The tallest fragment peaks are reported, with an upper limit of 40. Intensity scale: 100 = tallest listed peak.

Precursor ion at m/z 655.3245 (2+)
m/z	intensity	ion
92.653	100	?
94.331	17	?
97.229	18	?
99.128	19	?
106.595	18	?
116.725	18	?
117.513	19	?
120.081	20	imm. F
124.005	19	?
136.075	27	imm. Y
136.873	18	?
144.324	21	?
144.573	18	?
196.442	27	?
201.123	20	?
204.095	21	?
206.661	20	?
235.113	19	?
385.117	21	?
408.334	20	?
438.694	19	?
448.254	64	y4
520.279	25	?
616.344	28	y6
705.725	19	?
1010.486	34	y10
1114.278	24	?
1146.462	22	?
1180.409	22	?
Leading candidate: ADLSYGSPAPFGK - highly likely, 90%
Modifications: none; Calculated mass: 1308.6350 Da; Error: -0.4 ppm; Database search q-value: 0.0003; Source protein: Trifunctional purine biosynthetic protein adenosine-3 (GART, A0A671XRT1); Position in protein: 633-645; Observed mass: 1308.634 Da

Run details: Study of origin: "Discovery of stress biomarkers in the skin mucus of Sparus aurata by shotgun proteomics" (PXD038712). The sample was taken from Sparus aurata. Conditions of this sample: material: skin mucus; treatment: hypoxia. The digesting enzyme was trypsin. The experiment used Q Exactive as its mass spectrometer.